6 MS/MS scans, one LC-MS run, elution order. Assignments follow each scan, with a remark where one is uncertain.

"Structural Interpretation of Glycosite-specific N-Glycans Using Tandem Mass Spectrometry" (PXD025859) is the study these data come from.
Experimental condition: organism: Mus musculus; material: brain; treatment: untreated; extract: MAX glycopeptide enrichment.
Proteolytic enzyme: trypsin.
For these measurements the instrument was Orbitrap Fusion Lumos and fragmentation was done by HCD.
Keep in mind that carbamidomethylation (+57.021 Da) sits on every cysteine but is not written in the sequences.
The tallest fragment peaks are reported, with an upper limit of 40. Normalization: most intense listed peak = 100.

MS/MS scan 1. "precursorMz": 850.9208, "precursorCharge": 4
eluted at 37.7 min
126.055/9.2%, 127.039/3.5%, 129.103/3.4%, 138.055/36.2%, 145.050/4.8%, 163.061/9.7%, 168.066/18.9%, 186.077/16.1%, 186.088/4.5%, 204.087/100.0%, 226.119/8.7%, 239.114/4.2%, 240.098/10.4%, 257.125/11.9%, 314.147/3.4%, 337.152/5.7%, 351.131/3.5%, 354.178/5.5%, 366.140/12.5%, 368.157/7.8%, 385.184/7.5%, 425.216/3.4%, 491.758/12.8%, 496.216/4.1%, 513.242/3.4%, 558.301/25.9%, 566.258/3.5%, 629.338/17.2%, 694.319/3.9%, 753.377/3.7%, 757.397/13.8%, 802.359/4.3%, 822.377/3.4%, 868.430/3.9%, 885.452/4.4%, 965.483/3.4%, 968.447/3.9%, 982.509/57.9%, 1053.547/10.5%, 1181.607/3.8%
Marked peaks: 558.301: y5 | 629.338: y6 | 757.397: y7 | 885.452: y8 | 982.509: y9 | 491.758: y9²⁺ | 1053.547: y10 | 1181.607: y11 | 226.119: b2 | 354.178: b3 | 968.447: b8 | 868.430: y8-NH3 | 965.483: y9-NH3 | 337.152: b3-NH3 | 566.258: b5-NH3 | 694.319: b6-NH3 | 822.377: b7-NH3 | 314.147: internal QQG | 385.184: internal QQQ | 425.216: internal QQAP | 513.242: internal QQQQ
Best candidate: QPQTQQQQ[Deamidated]QQQQQQQGLGQQAPQQAPSQAR
Certainty: 15%
Other contenders: QPQTQQQ[Deamidated]QQQQQQQQGLGQQAPQQAPSQAR 15%; QPQTQ[Deamidated]QQQQQQQQQQGLGQQAPQQAPSQAR 15%; QPQTQQ[Deamidated]QQQQQQQQQGLGQQAPQQAPSQAR 15%
These differ only in where the modification sits.

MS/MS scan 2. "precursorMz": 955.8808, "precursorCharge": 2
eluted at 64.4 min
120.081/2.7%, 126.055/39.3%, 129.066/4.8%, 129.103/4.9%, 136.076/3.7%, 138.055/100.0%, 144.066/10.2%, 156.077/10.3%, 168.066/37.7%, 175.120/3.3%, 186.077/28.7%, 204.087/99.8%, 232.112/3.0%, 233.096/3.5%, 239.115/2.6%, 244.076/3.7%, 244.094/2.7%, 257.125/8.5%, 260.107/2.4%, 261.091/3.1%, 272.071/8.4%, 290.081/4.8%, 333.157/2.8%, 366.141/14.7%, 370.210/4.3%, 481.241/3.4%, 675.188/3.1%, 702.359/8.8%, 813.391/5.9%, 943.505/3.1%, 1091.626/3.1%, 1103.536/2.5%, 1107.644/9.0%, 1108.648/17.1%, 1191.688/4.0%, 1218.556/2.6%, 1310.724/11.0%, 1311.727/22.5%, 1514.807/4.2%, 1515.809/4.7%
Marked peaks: 156.077: y1 | 257.125: y2 | 370.210: y3 | 702.359: y6 | 943.505: y8 | 1103.536: y9 | 1218.556: y10 | 290.081: b2 | 239.115: y2-H2O | 481.241: y4-NH3 | 813.391: y7-NH3 | 272.071: b2-H2O | 675.188: b5-H2O | 120.081: imm. F
Best candidate: ECENCDCLQGFQLTH
Certainty: 90%
Backbone bonds with an ion: 8 of 14

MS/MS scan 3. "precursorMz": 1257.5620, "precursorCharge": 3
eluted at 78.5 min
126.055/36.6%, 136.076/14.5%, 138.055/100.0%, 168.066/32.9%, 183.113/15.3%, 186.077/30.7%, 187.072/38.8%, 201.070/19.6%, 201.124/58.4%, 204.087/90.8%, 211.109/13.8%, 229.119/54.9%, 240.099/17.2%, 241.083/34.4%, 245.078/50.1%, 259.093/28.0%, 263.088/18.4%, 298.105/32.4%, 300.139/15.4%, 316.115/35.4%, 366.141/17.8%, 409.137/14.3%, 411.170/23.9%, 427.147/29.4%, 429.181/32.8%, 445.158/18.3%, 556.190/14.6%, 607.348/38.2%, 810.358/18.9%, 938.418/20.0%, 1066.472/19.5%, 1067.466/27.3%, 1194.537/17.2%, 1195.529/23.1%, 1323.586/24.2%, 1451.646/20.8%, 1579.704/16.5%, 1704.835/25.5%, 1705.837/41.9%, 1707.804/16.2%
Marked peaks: 263.088: y2 | 810.358: b7 | 938.418: b8 | 1067.466: b9 | 1195.529: b10 | 1323.586: b11 | 1451.646: b12 | 1579.704: b13 | 245.078: y2-H2O
Best candidate: AACEQLHQQ[Deamidated]QQQQQEETTAATLLLQGEEEGEED
Certainty: 50%
Other contenders: AACEQLHQQQ[Deamidated]QQQQEETTAATLLLQGEEEGEED 20%; AACEQLHQQQQ[Deamidated]QQQEETTAATLLLQGEEEGEED 15%
These differ only in where the modification sits.

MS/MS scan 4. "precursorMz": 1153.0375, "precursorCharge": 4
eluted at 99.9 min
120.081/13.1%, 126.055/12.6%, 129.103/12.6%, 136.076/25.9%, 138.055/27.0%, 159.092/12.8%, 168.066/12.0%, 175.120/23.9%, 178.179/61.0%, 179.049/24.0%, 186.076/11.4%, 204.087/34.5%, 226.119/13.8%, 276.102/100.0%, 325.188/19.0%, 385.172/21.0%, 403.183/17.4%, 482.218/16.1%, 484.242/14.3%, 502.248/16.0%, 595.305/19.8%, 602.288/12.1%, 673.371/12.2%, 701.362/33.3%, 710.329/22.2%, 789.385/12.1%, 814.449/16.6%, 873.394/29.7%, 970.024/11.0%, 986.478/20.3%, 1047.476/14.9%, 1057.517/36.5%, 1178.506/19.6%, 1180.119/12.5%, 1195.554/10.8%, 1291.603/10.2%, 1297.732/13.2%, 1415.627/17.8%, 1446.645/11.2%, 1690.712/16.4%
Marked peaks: 175.120: y1 | 482.218: y3 | 595.305: y4 | 710.329: y5 | 873.394: y6 | 986.478: y7 | 1057.517: y8 | 1415.627: y11 | 403.183: b4 | 502.248: b5 | 385.172: b4-H2O | 484.242: b5-H2O | 120.081: imm. F | 136.076: imm. Y
Best candidate: VSDTVVEPYN[Deamidated]ATLSIHQLVENTDETYCIDNEALYDICFR as its M+1 isotope
Certainty: 55%
Other contenders: VSDTVVEPYNATLSIHQ[Deamidated]LVENTDETYCIDNEALYDICFR as its M+1 isotope 15%; VSDTVVEPYNATLSIHQ[Deamidated]LVEN[Deamidated]TDETYCIDNEALYDICFR 5%; VSDTVVEPYN[Deamidated]ATLSIHQ[Deamidated]LVENTDETYCIDNEALYDICFR 5%

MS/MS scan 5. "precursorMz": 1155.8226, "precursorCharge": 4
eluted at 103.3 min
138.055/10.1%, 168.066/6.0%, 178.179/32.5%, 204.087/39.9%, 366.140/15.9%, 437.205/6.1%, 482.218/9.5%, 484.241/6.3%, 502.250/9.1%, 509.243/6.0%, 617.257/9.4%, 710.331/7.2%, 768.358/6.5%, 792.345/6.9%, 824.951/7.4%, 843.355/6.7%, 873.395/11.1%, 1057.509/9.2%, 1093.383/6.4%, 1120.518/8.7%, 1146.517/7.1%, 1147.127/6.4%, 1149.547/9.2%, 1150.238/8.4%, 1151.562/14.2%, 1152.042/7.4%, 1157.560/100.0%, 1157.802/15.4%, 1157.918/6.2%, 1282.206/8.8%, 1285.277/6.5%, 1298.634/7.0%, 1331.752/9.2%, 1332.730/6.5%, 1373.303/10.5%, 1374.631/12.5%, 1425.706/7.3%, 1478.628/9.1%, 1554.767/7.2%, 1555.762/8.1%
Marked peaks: 482.218: y3 | 710.331: y5 | 873.395: y6 | 437.205: y6²⁺ | 1057.509: y8 | 502.250: b5 | 484.241: b5-H2O | 1157.560: b11-H2O
Best candidate: VSDTVVEPYNAILSIHQLIENTDETFCIDNEALYDICFR as its M+3 isotope
Certainty: 45%
Other contenders: VSDTVVEPYNAILSIHQLIEN[Deamidated]TDETFCIDNEALYDICFR as its M+2 isotope 5%; VSDTVVEPYN[Deamidated]AILSIHQLIENTDETFCIDNEALYDICFR as its M+2 isotope 5%
Deamidation and a 13C precursor both add about 1 Da.

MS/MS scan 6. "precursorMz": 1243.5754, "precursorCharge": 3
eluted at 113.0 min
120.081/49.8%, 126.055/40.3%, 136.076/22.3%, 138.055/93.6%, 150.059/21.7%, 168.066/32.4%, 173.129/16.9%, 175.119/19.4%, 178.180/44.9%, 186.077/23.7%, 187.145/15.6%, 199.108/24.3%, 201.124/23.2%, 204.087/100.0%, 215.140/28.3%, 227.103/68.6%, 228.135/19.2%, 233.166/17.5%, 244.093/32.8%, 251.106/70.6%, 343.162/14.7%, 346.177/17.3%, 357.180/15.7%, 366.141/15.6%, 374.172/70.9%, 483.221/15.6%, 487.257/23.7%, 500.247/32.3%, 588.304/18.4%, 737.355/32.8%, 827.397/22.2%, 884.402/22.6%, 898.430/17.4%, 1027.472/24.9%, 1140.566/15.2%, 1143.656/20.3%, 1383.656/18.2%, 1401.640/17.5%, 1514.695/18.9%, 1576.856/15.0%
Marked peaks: 150.059: y1 | 201.124: b2 | 500.247: b5 | 827.397: b8 | 898.430: b9 | 1027.472: b10 | 1140.566: b11 | 1383.656: b13 | 483.221: b5-NH3 | 173.129: a2 | 244.093: internal ADG | 357.180: internal LQD | 374.172: internal FPE | 487.257: internal PEFL | 120.081: imm. F
Best candidate: SLGQNPTEAELQDM[Oxidation]VGEVDADGSGTIDFPEFLSLM
Certainty: 55%